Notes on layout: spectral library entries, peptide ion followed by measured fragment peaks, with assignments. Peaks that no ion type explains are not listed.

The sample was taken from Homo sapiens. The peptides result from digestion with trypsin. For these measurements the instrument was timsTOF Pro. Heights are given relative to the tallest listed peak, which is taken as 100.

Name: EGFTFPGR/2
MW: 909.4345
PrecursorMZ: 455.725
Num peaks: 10
306.150 8 a3
312.167 11 y3-NH3
329.193 60 y3
382.196 7 y7-H2O^2
459.235 7 y4-NH3
476.263 93 y4
577.311 100 y5
706.365 6 y6-H2O
724.385 18 y6
781.400 45 y7
Assignment confidence: 0.99

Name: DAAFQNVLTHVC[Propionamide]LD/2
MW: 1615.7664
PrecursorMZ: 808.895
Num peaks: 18
258.109 29 b3
405.178 24 b4
421.179 23 y3
533.236 26 b5
647.285 17 b6
657.302 30 y5
746.349 62 b7
758.351 56 y6
871.430 91 y7
970.494 22 y8
1084.546 100 y9
1097.546 48 b10
1195.578 22 y10-NH3
1196.596 42 b11
1212.601 47 y10
1342.657 27 y11-NH3
1359.661 23 y11
1370.645 40 b12
Assignment confidence: 0.99

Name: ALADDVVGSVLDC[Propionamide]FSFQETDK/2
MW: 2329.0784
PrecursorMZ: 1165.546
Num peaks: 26
302.099 2 internal ADD
371.193 2 b4
468.209 2 b5-H2O
486.219 4 b5
492.234 4 y4
557.292 8 a6
585.285 9 b6
620.287 6 y5
656.364 3 a7
666.346 3 b7-H2O
684.354 18 b7
741.377 3 b8
767.365 4 y6
828.408 4 b9
854.381 7 y7
909.473 8 b10-H2O
927.471 8 b10
1001.455 5 y8
1040.557 5 b11
1155.576 1 b12
1290.530 8 y10
1329.625 2 b13
1403.611 7 y11
1589.721 3 y13
1646.728 2 y14
2330.080 100 parent
Assignment confidence: 0.99

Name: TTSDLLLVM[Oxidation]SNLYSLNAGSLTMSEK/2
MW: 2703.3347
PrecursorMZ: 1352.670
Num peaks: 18
258.145 12 y2-H2O
405.169 13 b4
500.239 22 b5-H2O
595.274 100 y5
631.326 24 b6
708.356 12 y6
744.417 48 b7
795.395 14 y7
815.493 12 a8
825.485 38 b8-H2O
843.480 49 b8
852.417 14 y8
923.456 20 y9
990.529 31 b9
1037.493 30 y10
1237.623 58 y12
1400.663 18 y13
1467.733 16 b13
Assignment confidence: 0.99

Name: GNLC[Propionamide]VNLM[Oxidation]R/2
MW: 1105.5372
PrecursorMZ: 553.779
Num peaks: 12
268.132 4 b3-NH3
285.158 5 b3
388.164 6 internal C[Propionamide]VN
435.241 4 y3
485.284 31 y4-CH4SO
532.250 5 y4-NH3
549.282 75 y4
584.350 69 y5-CH4SO
648.352 97 y5
758.399 69 y6-CH4SO
822.395 100 y6
935.478 6 y7
Assignment confidence: 0.99